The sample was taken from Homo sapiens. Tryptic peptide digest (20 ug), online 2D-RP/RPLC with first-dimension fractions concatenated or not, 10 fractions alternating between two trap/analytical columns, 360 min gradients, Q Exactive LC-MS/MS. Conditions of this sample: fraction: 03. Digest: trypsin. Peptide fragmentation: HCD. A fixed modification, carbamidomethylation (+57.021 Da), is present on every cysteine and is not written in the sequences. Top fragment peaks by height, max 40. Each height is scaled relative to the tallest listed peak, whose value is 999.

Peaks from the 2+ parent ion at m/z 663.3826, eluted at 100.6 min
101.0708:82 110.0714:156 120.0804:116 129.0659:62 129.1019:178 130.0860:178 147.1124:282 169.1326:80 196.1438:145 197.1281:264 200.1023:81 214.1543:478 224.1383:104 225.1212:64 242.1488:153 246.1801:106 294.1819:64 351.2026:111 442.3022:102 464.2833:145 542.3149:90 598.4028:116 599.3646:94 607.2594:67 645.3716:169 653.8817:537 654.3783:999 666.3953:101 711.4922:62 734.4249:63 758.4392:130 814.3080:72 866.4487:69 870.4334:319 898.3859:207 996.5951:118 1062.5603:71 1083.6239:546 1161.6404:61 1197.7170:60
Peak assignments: y1 147.11; y2 246.18; y4 442.30; y5 598.40; y6 711.49; y9 996.60; y10 1083.62; y10²⁺ 542.31; b2 242.15; y1-H2O 129.10; y1-NH3 130.09; b2-H2O 224.14; b2-NH3 225.12; b8-NH3 866.45; b10-NH3 1062.56; b11-NH3 1161.64; a1 101.07; a2 214.15; precursor-H2O²⁺ 653.88; precursor-NH3²⁺ 654.38; int PV-CO 169.13; int PV 197.13
Proposed peptides: {"QLSGNNIRPVVK picked at isotope +1": "85%", "something else": "15%"}
Mods: none
Cleavages seen: 7 of 11
From protein: Myoferlin (MYOF, Q9NZM1)
Order taken from the database: Q1-L2, G4-N6, P9-V10